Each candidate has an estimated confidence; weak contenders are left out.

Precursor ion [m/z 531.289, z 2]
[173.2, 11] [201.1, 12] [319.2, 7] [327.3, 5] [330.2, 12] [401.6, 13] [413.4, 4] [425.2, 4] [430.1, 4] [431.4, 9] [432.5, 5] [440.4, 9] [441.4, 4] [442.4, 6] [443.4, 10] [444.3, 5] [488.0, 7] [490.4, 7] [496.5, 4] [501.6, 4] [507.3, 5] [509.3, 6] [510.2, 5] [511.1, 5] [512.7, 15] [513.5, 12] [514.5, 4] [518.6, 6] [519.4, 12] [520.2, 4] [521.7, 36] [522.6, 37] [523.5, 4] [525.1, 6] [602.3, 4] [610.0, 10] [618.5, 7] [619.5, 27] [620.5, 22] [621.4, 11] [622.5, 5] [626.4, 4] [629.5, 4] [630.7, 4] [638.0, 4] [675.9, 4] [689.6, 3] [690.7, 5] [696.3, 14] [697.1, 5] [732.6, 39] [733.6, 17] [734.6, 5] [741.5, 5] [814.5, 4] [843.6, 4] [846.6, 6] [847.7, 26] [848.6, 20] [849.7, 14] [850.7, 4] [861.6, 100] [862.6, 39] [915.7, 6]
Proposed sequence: SLEIEEITK
Est. probability: 0.99
Modified residues: none; Calculated monoisotopic mass: 1060.5652 Da; Explained intensity: 46%; Bond coverage: 6 of 8; Taxon: Selaginella moellendorffii; Stretches of unproven order: S1-L2, E6-I7
Interpreted peaks: 861.6 (y7+) | 732.6 (y6+) | 862.6 (y7+ isotope) | 522.6 (p-H2O++) | 619.5 (y5+) | 733.6 (y6+ isotope) | 201.1 (b2+) | 330.2 (b3+) | 173.2 (a2+) | 443.4 (b4+) | 431.4 (y7++) | 490.4 (y4+) | 915.7 (b8+) | 814.5 (b7+) | 843.6 (y7-H2O+)

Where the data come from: The specimen is from Selaginella moellendorffii. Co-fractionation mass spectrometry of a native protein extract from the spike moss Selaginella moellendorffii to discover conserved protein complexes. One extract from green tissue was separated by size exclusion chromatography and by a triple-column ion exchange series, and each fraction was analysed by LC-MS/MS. Sample conditions: run type: fraction series; material: green tissue; extract: native protein extract, size exclusion chromatography; fraction: SEC fraction 26. Protease used: trypsin. Measured on Orbitrap Fusion Lumos. MS2 resolution: low (0.5 m/z tolerance).